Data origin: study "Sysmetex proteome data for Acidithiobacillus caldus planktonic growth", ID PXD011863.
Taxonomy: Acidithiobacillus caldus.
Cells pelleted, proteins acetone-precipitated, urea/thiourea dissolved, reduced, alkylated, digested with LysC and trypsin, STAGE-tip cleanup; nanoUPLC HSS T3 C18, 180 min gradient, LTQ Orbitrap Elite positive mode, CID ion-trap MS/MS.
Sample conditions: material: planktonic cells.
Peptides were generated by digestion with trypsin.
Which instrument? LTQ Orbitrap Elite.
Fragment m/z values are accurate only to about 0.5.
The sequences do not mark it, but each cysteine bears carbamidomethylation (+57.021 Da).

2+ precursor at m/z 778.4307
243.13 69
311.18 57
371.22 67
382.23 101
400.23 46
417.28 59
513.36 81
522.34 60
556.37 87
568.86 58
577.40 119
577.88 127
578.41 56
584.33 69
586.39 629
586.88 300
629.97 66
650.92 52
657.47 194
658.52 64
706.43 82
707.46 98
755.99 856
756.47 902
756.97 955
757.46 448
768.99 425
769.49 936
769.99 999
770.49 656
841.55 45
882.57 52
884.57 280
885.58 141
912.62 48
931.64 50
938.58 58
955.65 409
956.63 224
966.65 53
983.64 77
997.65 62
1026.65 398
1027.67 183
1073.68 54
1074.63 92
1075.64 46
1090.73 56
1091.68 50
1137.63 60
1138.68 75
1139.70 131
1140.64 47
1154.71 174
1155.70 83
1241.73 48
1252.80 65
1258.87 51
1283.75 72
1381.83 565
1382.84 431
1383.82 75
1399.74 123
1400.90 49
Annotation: y3-NH3 400.23 | y3 417.28 | b5 513.36 | y9²⁺ 522.34 | a6 or y4-NH3 556.37 | y10-H2O²⁺ 577.40 | b6 584.33 | y10²⁺ 586.39 | y11²⁺ 650.92 | y5-NH3 657.47 | y5-NH3 13C 658.52 | y12²⁺ 707.46 | prec-H2O²⁺ 768.99 | b9 882.57 | y7-NH3 884.57 | y7-NH3 13C 885.58 | b10-NH3 966.65 | b10 983.64 | b11 1139.70 | b11 13C 1140.64 | y10-NH3 1154.71 | y10-NH3 13C 1155.70 | b12 1252.80 | y11-NH3 1283.75 | b13 1381.83 | b13 13C 1382.84
Sequence: AALEQAANLTRLER (prob. 0.99)
PTMs: none
Chemical formula: C65H114N22O22
Calculated mass: 1554.8478 Da
Error: -0.6 ppm
Share of listed intensity explained: 32%
Bonds covered: 10 of 13
Protein match: Probable inorganic carbon transporter subunit DabA (dabA, A0A1E7YT73)
Position in protein: 586-599
Taxon: Acidithiobacillus caldus
Measured neutral mass: 1554.847 Da